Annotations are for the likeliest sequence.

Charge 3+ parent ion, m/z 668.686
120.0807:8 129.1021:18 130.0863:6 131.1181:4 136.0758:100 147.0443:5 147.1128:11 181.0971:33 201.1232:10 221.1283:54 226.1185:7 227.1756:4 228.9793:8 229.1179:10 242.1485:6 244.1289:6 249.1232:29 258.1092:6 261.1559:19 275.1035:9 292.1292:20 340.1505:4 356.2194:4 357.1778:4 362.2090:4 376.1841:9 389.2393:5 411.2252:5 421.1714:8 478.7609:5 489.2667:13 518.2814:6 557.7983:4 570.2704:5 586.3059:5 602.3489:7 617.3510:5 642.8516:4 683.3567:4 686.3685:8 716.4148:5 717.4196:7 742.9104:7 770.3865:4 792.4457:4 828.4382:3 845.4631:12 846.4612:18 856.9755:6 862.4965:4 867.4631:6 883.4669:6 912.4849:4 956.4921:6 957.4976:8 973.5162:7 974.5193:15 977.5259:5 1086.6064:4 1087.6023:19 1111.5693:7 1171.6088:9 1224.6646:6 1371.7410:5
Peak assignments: none made
Hits: no peptide assigned

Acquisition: Sample conditions: organism: Metallosphaera javensis; material: whole cells; treatment: none (host monoculture). Protease: trypsin. The spectra come from Orbitrap Exploris 480, and fragmentation was by HCD.